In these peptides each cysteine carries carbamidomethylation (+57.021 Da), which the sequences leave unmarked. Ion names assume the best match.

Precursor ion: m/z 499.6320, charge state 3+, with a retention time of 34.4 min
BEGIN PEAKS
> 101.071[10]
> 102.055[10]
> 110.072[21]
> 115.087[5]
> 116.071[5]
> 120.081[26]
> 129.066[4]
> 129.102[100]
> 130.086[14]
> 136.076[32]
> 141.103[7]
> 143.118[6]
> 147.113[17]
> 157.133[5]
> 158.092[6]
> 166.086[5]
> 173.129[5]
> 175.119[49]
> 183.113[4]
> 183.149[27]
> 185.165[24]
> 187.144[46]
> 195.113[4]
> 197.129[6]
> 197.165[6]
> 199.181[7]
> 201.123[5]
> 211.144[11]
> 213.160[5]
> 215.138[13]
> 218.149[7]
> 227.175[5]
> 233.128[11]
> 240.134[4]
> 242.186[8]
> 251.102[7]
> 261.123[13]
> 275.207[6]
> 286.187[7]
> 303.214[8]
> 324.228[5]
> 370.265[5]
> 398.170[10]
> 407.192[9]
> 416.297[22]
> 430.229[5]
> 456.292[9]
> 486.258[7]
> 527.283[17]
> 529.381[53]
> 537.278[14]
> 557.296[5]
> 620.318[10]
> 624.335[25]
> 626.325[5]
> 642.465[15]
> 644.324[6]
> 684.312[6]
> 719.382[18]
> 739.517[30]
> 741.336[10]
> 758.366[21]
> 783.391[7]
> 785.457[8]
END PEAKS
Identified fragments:
immonium E 102.055
y1-17 158.092
y1 175.119
b2 242.186
y2-17 286.187
y2 303.214
int. PLL 324.228
y6^2+ 370.265
y3 416.297
b4 486.258
y4 529.381
b5 557.296
y5 642.465
b6 644.324
y6 739.517
b7-17 741.336
b7 758.366
Top candidate: KIEDASNPLLLKR [very high, 99%]
Modified residues: none | Molecular formula: C66H117N19O20 | Calculated mass: 1495.8722 Da | Mass error: +1.3 ppm | Intensity explained: 30% | Bond coverage: 10 of 12 | Source protein: MAP kinase-activated protein kinase 2 (MAPKAPK2, P49137) | Residues: 374-386 | Species: Homo sapiens | Observed mass: 1495.874 Da

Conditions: Source species: Homo sapiens. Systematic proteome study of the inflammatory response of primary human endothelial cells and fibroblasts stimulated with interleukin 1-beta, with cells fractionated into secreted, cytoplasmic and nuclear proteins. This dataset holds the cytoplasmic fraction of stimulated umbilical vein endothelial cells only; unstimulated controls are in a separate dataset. Cleavage enzyme: trypsin. Fragmentation type: HCD.